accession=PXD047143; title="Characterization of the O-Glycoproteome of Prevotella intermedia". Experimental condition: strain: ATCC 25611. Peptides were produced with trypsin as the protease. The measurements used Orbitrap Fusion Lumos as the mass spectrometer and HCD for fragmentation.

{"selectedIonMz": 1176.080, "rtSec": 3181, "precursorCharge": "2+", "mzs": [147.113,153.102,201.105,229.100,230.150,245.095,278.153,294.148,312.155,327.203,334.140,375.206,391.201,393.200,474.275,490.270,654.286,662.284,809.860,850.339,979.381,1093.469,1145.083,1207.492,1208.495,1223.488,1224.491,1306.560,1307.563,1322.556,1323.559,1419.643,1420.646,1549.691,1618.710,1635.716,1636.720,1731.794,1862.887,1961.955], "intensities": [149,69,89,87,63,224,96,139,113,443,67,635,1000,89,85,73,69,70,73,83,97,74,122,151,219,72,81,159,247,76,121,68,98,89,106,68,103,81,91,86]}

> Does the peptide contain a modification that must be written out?
Yes. What should be reported: oxidation on M19.

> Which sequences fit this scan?
YSTMTHEELDVLESILVPM(ox)K, 99%

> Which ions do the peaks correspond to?
y1 = 147.113, y2 = 294.148, y3 = 391.201, y4 = 490.270, b7 = 850.339, b8 = 979.381, b10 = 1207.492, b11 = 1306.560, b12 = 1419.643, b14 = 1635.716, y2-CH4SO = 230.150, y3-CH4SO = 327.203, b3-H2O = 334.140, b10 iso1 = 1208.495, b11 iso1 = 1307.563, b12 iso1 = 1420.646, b14 iso1 = 1636.720

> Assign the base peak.
Identity of m/z 391.201: y3 - the last 3 residues (PMK), charge 1+.

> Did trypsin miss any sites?
Zero missed sites.